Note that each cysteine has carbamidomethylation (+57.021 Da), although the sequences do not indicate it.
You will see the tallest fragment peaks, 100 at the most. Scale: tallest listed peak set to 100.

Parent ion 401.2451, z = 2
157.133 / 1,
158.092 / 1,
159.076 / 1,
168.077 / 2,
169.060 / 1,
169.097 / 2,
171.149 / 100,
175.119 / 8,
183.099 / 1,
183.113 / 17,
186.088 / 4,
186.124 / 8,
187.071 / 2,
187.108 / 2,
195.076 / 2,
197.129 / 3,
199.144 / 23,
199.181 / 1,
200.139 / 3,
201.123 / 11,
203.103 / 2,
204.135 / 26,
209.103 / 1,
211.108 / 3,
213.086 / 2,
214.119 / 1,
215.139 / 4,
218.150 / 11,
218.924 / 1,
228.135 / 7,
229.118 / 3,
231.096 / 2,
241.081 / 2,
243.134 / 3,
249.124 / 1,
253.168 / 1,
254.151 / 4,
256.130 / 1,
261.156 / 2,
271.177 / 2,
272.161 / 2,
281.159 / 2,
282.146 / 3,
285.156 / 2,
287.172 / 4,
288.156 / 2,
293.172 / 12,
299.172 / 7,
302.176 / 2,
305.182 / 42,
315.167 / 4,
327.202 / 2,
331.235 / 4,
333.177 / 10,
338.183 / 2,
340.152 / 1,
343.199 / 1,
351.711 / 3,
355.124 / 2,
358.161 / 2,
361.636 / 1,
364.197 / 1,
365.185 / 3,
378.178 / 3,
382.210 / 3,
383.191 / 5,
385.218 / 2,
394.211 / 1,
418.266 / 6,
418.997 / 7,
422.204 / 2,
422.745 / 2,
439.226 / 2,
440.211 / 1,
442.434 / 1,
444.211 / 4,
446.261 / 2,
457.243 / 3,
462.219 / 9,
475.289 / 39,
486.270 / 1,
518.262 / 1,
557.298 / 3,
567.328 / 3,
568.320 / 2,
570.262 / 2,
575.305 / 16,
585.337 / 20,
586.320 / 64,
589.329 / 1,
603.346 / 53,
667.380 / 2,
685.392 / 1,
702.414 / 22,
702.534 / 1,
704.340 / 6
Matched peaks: 204.14 = y2, 305.18 = y3, 418.27 = y4, 475.29 = y5, 603.35 = y6, 302.18 = y6++, 702.41 = y7, 351.71 = y7++, 199.14 = b2, 327.20 = b3, 186.12 = y2-H2O, 187.11 = y2-NH3, 287.17 = y3-H2O, 288.16 = y3-NH3, 201.12 = y4-NH3++, 585.34 = y6-H2O, 586.32 = y6-NH3, 293.17 = y6-H2O++, 685.39 = y7-NH3, 343.20 = y7-NH3++, 171.15 = a2, 158.09 = int(QG-CO), 159.08 = int(TG), 186.09 = int(QG), 197.13 = int(IT-H2O), 200.14 = int(VQ-CO), 215.14 = int(IT), 228.14 = int(VQ), 254.15 = int(GIT-H2O), 272.16 = int(GIT), 285.16 = int(VQG), 299.17 = int(QGI)
Assignment: VVQGITGK (secure)
Chemical formula: C35H64N10O11; Calculated mass: 800.4756 Da; Error: +0.1 ppm; Matched intensity: 71%; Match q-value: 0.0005; Peptide ends: one end was not made by the enzyme; Order not fixed by the main ion series: G7-K8

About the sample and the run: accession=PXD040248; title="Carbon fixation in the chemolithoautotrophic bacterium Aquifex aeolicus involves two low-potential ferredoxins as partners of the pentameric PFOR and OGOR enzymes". The specimen is from Aquifex aeolicus. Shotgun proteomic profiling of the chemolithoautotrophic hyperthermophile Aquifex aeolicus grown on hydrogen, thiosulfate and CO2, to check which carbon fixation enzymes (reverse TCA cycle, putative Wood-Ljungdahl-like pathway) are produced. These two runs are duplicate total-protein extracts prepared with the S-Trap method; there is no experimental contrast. Recorded for this sample: strain: VF5; material: cells; medium: SME mineral medium with thiosulfate under H2/CO2; time: late exponential phase; extract: total protein extract (5% SDS), S-Trap digestion. For digestion, trypsin was used. The peptide ions were fragmented by HCD; the mass spectrometer was Q Exactive.